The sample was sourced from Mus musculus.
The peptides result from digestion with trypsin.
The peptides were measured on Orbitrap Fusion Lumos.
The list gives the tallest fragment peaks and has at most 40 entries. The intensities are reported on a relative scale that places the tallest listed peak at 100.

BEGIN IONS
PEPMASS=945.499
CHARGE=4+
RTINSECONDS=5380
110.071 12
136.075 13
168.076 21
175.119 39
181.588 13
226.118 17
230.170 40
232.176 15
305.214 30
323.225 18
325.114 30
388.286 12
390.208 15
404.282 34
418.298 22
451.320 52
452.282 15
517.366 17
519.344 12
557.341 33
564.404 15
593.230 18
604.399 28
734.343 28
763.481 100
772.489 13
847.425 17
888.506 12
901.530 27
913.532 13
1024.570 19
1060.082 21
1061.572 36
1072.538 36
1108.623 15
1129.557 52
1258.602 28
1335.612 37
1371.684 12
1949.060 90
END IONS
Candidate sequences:
#1 [TMTpro]-VLSPAEC[Carbamidomethyl]PQLRPPGAAVATTSLEGPQLSQESQR 0.99
PTMs: a TMTpro tag on the N-terminus and carbamidomethylation on C7; Monoisotopic mass: 3777.9644 Da; Bonds covered: 16 of 32; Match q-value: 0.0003; Source protein: KN motif and ankyrin repeat domain-containing protein 2 (Kank2, Q8BX02); Position in protein: 530-562; Species: Mus musculus; Measured neutral mass: 3777.967 Da
Fragment ions: y1 175.119; y3 390.208; y6 734.343; y7 847.425; y9 1072.538; y10 1129.557; y11 1258.602; y12 1371.684; b1 404.282; b2 517.366; b3 604.399; b5 772.489; b6 901.530; b16 1949.060; b17²⁺ 1024.570; b18²⁺ 1060.082; int PQ 226.118; cleaved tag 305.214